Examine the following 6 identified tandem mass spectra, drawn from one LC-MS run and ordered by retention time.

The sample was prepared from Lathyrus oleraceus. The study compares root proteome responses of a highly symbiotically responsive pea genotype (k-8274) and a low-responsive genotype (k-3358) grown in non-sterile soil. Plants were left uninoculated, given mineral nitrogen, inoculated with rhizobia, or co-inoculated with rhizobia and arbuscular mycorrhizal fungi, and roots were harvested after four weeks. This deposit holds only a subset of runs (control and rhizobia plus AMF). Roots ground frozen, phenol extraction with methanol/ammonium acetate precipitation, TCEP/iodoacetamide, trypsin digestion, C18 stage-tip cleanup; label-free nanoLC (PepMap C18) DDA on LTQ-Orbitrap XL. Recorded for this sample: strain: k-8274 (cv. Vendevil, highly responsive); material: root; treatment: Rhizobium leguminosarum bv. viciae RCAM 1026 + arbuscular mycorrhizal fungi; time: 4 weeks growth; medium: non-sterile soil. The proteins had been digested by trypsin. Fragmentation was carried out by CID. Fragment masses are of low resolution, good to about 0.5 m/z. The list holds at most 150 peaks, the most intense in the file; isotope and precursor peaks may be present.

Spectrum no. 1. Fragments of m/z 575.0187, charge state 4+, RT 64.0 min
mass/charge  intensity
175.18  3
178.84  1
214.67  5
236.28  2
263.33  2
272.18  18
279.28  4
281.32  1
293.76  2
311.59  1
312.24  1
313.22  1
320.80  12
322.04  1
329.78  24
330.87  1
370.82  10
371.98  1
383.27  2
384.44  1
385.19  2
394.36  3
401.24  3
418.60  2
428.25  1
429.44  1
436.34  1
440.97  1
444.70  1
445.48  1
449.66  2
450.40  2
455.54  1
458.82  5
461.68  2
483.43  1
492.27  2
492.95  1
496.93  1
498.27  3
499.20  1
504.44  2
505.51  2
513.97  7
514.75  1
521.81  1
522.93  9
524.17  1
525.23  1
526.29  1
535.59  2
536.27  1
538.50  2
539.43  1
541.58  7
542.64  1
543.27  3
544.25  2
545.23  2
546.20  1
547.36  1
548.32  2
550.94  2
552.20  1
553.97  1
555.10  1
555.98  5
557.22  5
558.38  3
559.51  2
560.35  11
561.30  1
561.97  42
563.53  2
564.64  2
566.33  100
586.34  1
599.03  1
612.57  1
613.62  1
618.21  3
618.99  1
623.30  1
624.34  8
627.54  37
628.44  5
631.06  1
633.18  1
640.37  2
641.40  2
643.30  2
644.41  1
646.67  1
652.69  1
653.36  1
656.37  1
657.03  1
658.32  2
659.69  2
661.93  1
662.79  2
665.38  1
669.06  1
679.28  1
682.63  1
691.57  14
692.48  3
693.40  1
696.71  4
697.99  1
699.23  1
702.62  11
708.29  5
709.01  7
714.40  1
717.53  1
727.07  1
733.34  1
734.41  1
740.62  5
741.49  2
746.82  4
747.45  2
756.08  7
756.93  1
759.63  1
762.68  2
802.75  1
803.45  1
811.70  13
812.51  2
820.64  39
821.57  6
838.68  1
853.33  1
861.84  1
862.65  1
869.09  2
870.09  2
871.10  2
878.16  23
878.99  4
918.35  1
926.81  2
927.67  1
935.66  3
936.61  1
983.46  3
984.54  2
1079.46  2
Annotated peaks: 175.18 -> y1, 401.24 -> y3, 627.54 -> y10^2+, 691.57 -> y11^2+, 756.08 -> y12^2+, 820.64 -> y13^2+, 878.16 -> y14^2+, 935.66 -> y15^2+, 543.27 -> b4, 272.18 -> b4^2+, 329.78 -> b5^2+, 522.93 -> b8^2+, 871.10 -> b14^2+, 640.37 -> b5-H2O, 320.80 -> b5-H2O^2+, 811.70 -> y13-H2O^2+ or y13-NH3^2+
Call: RRDDDEEKPSYGYERPER
Est. probability: 99%
Not ruled out: none
Calculated mass: 2296.0469 Da
Share of listed intensity explained: 34%
Protein: Uncharacterized protein (KIW84_011824, A0A9D5BFW8)
Protein's organism: Pisum sativum

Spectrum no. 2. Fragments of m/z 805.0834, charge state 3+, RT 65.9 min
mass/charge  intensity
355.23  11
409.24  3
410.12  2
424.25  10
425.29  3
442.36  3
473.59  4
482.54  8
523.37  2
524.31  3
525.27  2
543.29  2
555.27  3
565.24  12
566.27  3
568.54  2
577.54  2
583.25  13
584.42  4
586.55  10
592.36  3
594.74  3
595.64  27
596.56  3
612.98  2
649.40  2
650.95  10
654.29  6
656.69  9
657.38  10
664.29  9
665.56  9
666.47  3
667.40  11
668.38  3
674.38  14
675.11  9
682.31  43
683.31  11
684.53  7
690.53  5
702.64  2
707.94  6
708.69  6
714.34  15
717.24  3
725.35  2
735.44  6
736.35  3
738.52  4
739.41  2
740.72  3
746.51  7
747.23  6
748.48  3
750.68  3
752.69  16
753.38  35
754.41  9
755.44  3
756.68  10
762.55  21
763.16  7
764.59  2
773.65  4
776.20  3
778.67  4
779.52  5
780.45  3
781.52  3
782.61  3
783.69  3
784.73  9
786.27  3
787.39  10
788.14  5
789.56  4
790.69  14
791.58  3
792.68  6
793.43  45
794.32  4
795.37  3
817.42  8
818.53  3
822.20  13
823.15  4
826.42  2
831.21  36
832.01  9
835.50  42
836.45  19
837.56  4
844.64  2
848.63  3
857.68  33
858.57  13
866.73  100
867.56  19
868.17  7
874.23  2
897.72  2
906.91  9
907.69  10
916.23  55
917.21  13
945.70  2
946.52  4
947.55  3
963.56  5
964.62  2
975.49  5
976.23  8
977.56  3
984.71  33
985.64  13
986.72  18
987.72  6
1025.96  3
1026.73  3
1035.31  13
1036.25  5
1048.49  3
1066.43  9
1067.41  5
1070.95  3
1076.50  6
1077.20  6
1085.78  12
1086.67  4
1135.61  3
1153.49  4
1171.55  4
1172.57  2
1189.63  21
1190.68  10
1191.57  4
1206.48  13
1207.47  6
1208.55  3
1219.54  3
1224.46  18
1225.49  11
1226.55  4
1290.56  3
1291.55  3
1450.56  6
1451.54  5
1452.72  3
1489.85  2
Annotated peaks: 442.36 -> y4, 667.40 -> y6, 738.52 -> y7, 835.50 -> y8, 963.56 -> y9, 482.54 -> y9^2+, 1189.63 -> y11, 595.64 -> y11^2+, 674.38 -> y13^2+, 831.21 -> y16^2+, 866.73 -> y17^2+, 916.23 -> y18^2+, 984.71 -> y19^2+, 656.69 -> y19^3+, 714.34 -> y21^3+, 752.69 -> y22^3+, 583.25 -> b6, 682.31 -> b7, 753.38 -> b8, 1066.43 -> b11, 1153.49 -> b12, 1224.46 -> b13, 1450.56 -> b15, 986.72 -> b20^2+, 1085.78 -> b22^2+, 756.68 -> b23^3+, 424.25 -> y4-H2O, 649.40 -> y6-H2O, 817.42 -> y8-H2O, 665.56 -> y13-H2O^2+, 857.68 -> y17-H2O^2+, 565.24 -> b6-H2O, 664.29 -> b7-H2O, 1048.49 -> b11-H2O, 1035.31 -> y20^2+ or b21^2+, 566.27 -> b6-H2O M+1, 584.42 -> b6 M+1, 668.38 -> y6 M+1, 683.31 -> b7 M+1, 754.41 -> b8 M+1, 836.45 -> y8 M+1, 964.62 -> y9 M+1, 1067.41 -> b11 M+1, 1190.68 -> y11 M+1, 1225.49 -> b13 M+1, 1451.54 -> b15 M+1
Call: SADATHVAPSESAPEKPAPKPTPK
Est. probability: 99%
Not ruled out: none
Calculated mass: 2412.2285 Da
Share of listed intensity explained: 56%
Protein: dihydrolipoyllysine-residue succinyltransferase (KIW84_020321, A0A9D4Y522)
Protein's organism: Pisum sativum

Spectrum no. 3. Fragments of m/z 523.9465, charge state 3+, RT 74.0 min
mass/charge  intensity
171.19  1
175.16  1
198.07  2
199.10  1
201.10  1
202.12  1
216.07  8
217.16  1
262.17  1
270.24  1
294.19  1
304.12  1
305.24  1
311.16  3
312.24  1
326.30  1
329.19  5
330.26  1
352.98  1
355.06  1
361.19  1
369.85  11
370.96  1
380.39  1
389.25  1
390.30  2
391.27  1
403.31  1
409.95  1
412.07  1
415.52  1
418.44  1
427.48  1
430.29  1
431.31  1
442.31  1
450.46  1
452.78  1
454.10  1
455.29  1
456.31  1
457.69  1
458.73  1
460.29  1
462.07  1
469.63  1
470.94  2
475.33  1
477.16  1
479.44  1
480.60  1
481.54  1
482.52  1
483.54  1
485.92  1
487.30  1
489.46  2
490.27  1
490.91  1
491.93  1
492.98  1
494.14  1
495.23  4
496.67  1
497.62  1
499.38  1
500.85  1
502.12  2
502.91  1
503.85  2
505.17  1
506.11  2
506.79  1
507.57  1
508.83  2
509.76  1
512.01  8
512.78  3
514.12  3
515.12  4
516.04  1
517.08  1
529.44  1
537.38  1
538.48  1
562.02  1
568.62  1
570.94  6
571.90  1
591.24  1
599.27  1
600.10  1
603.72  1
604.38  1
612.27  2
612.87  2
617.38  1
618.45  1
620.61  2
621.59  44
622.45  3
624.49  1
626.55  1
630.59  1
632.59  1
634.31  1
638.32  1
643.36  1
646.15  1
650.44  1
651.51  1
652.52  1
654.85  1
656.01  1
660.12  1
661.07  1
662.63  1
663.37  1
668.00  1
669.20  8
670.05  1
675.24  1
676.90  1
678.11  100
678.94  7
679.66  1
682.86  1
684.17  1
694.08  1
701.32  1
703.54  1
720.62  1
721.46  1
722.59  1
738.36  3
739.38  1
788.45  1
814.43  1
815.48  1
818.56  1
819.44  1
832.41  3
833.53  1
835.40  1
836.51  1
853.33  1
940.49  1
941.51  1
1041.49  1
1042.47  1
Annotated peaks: 390.30 -> y3, 738.36 -> y6, 369.85 -> y6^2+, 470.94 -> y8^2+, 570.94 -> y10^2+, 621.59 -> y11^2+, 678.11 -> y12^2+, 495.23 -> y13^3+, 216.07 -> b2, 329.19 -> b3, 832.41 -> b8, 311.16 -> b3-H2O, 391.27 -> y3 M+1, 739.38 -> y6 M+1, 833.53 -> b8 M+1
Call: SKITVTSDSNFSKR
Est. probability: 99%
Not ruled out: none
Calculated mass: 1568.8158 Da
Share of listed intensity explained: 60%

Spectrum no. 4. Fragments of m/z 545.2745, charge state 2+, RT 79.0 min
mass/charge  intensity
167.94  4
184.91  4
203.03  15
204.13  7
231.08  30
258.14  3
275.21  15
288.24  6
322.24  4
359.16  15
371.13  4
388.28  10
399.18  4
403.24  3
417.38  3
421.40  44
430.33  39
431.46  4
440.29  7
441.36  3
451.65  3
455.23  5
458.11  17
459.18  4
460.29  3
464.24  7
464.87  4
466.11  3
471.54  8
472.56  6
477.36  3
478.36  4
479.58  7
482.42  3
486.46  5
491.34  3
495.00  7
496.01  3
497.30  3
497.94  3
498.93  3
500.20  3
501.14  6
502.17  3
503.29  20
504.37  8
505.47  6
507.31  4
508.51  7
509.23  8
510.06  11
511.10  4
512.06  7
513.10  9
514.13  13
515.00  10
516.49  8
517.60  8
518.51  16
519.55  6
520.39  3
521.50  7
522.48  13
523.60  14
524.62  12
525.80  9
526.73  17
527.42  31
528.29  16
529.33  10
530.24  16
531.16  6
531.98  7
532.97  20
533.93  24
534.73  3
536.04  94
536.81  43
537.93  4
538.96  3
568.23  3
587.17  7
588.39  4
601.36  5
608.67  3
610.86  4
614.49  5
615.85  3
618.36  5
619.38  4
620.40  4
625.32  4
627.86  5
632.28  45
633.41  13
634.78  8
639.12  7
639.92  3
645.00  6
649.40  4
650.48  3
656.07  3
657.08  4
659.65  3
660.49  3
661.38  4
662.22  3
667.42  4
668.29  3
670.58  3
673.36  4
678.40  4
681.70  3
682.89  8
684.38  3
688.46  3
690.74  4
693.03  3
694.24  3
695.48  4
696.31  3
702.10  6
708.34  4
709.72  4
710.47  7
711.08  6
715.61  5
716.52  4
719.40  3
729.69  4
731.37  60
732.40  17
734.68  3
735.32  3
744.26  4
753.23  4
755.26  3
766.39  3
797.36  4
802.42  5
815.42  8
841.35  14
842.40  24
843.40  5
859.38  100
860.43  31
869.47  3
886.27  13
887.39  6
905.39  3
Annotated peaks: 275.21 -> y3, 388.28 -> y4, 503.29 -> y5, 632.28 -> y6, 731.37 -> y7, 859.38 -> y8, 430.33 -> y8^2+, 231.08 -> b2, 359.16 -> b3, 458.11 -> b4, 587.17 -> b5, 815.42 -> b7, 886.27 -> b8, 842.40 -> y8-NH3, 797.36 -> b7-H2O, 203.03 -> a2, 536.04 -> parent-H2O^2+, 459.18 -> b4 M+1, 504.37 -> y5 M+1, 633.41 -> y6 M+1, 732.40 -> y7 M+1, 843.40 -> y8-NH3 M+1, 860.43 -> y8 M+1, 887.39 -> b8 M+1
Call: TEQVEDIAGK
Est. probability: 99%
Not ruled out: none
Calculated mass: 1088.5350 Da
Share of listed intensity explained: 42%
Protein: Succinate--CoA ligase [ADP-forming] subunit beta, mitochondrial (KIW84_061735, A0A9D4W4K5)
Protein's organism: Pisum sativum

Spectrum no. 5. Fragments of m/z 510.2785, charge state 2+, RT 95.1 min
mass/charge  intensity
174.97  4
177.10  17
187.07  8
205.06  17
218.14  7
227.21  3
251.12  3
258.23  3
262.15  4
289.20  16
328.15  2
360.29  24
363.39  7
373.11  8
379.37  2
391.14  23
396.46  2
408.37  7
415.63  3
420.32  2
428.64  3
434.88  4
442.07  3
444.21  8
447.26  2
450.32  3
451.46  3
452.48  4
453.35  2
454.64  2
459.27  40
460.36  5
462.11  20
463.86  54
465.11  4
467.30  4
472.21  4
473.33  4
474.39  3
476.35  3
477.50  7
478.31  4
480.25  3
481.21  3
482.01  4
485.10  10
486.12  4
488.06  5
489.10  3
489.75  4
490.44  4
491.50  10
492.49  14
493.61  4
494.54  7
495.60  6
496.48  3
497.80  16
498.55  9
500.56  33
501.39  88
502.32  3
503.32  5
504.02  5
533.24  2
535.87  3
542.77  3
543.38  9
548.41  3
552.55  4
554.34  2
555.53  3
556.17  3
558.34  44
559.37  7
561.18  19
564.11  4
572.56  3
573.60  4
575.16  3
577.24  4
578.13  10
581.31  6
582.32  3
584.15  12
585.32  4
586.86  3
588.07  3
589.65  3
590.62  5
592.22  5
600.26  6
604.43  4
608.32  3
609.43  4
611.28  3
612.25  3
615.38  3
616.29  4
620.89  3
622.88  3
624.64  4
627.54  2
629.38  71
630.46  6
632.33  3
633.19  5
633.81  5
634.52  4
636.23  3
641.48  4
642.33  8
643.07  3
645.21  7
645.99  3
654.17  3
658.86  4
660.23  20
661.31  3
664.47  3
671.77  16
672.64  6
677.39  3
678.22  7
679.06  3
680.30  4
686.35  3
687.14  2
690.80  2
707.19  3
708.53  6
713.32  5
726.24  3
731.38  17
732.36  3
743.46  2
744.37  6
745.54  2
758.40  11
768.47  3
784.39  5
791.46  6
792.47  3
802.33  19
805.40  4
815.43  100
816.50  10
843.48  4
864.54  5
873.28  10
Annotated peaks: 218.14 -> y2, 289.20 -> y3, 360.29 -> y4, 459.27 -> y5, 558.34 -> y6, 629.38 -> y7, 758.40 -> y8, 815.43 -> y9, 205.06 -> b2, 262.15 -> b3, 391.14 -> b4, 462.11 -> b5, 561.18 -> b6, 660.23 -> b7, 731.38 -> b8, 802.33 -> b9, 873.28 -> b10, 187.07 -> b2-H2O, 373.11 -> b4-H2O, 444.21 -> b5-H2O, 642.33 -> b7-H2O, 713.32 -> b8-H2O, 784.39 -> b9-H2O, 177.10 -> a2, 501.39 -> parent-H2O^2+, 460.36 -> y5 M+1, 559.37 -> y6 M+1, 630.46 -> y7 M+1, 661.31 -> b7 M+1, 732.36 -> b8 M+1, 816.50 -> y9 M+1
Call: GFGEAVVAAAK
Est. probability: 99%
Not ruled out: none
Calculated mass: 1018.5447 Da
Share of listed intensity explained: 52%
Protein: Cytosol aminopeptidase domain-containing protein (KIW84_040262, A0A9D4X719)
Protein's organism: Pisum sativum

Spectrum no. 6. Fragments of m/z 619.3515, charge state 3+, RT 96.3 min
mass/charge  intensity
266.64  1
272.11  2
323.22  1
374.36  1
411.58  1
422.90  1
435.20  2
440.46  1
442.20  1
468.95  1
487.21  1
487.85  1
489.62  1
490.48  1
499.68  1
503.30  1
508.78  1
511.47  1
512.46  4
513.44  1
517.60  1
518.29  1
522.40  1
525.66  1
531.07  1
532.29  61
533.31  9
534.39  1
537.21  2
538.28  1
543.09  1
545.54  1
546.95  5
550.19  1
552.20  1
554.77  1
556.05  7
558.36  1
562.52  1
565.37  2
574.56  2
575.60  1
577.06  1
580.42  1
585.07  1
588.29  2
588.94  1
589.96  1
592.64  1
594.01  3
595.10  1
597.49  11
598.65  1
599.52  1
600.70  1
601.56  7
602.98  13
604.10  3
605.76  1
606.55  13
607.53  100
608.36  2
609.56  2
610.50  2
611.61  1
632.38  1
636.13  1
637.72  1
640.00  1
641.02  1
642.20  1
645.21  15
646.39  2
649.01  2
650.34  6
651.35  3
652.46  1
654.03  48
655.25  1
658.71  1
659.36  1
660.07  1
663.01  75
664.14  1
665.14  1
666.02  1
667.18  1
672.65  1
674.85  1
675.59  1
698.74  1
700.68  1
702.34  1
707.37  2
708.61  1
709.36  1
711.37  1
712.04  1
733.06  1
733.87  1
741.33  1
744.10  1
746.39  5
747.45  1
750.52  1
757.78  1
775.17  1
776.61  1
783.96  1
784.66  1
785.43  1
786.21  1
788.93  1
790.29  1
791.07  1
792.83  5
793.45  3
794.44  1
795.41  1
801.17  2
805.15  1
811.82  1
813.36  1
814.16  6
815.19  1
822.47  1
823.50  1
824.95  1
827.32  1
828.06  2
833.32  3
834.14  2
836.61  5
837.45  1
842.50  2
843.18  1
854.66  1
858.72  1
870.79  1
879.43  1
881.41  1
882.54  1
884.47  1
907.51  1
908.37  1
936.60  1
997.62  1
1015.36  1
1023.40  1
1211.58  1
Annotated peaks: 272.11 -> y2, 532.29 -> y4, 645.21 -> y5, 746.39 -> y6, 833.32 -> y7, 512.46 -> b11^2+, 606.55 -> b13^2+, 663.01 -> b14^2+, 792.83 -> b16^2+, 565.37 -> y11-H2O^2+, 546.95 -> b12-H2O^2+, 597.49 -> b13-H2O^2+, 654.03 -> b14-H2O^2+, 533.31 -> y4 M+1, 646.39 -> y5 M+1, 747.45 -> y6 M+1, 834.14 -> y7 M+1
Call: ATLARPVLGGSSTLPYPR
Est. probability: 99%
Not ruled out: none
Calculated mass: 1855.0316 Da
Share of listed intensity explained: 51%